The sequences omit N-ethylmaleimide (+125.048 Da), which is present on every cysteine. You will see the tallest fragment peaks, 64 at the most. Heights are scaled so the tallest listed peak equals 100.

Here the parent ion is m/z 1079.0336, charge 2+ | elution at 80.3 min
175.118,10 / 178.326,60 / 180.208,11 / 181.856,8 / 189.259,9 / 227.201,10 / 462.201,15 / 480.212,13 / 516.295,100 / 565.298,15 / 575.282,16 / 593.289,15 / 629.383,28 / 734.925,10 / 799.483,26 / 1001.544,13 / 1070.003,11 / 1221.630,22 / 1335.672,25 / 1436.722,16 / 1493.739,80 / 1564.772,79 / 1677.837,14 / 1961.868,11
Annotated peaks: y1 +R (175.118) | y4 +PML (516.295) | y5 +I (629.383) | y7 +GI (799.483) | y9 +SN(deam) (1001.544) | y11 +GY (1221.630) | y12 +N (1335.672) | y13 +T (1436.722) | y14 +G (1493.739) | y15 +A (1564.772) | y16 +I (1677.837) | b5 (480.212) | b6 +I (593.289) | b5-H2O (462.201) | b6-H2O (575.282) | a6 (565.298)
Peptide candidates: {"ATGSYIAGTNGYSN(deam)GIIPMLR": "98%"}
Modified residues: deamidation on N14
Molecular formula: C94H149N25O31S
Monoisotopic mass: 2156.0572 Da
Backbone bonds with an ion: 11 of 20
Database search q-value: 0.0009
Observed mass: 2156.053 Da

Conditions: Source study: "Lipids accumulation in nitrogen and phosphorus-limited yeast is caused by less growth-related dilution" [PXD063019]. Organisms in this study: Yarrowia lipolytica and Rhodotorula toruloides. Sample conditions: strain: IFO0880; material: cells; method: label-free data-dependent acquisition, Orbitrap Fusion Lumos. Enzyme: trypsin. The data were collected using HCD fragmentation.